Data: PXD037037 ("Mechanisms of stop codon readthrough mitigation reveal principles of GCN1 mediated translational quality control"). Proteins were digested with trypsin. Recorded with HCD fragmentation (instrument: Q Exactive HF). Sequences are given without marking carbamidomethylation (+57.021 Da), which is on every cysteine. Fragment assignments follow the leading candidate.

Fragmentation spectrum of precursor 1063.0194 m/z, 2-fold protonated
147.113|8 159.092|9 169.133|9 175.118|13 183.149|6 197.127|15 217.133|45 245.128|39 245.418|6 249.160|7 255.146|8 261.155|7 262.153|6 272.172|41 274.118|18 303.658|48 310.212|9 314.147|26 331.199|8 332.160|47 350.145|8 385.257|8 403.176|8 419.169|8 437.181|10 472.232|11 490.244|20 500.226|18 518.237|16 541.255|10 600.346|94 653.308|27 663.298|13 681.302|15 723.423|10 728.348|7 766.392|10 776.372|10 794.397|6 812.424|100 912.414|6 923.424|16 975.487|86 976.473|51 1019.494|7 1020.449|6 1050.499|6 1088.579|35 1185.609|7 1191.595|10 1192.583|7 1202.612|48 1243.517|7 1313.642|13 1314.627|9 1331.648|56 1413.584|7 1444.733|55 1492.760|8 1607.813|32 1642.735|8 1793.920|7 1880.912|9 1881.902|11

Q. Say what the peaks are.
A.
- Imm-W, 159.092
- y1, 175.118
- a2, 217.133
- b2, 245.128
- y2-NH3, 255.146
- y2, 272.172
- internal SW, 274.118
- b3-H2O, 314.147
- b3, 332.160
- y3, 385.257
- internal SWY-H2O, 419.169
- internal SWY, 437.181
- a4, 490.244
- b4-H2O, 500.226
- b4, 518.237
- y5, 600.346
- a5, 653.308
- b5-H2O, 663.298
- b5, 681.302
- a6, 766.392
- b6-H2O, 776.372
- b6, 794.397
- y7, 812.424
- b7, 923.424
- y8, 975.487
- b8-NH3, 1020.449
- y9, 1088.579
- y10-NH3, 1185.609
- y10, 1202.612
- y11-NH3, 1314.627
- y11, 1331.648
- y12, 1444.733
- y13, 1607.813
- y15, 1880.912
- y15 isotope, 1881.902

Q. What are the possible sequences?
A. {"PFSWYLENIYPDSQIPR": 0.99}

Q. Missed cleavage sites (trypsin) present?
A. None were missed.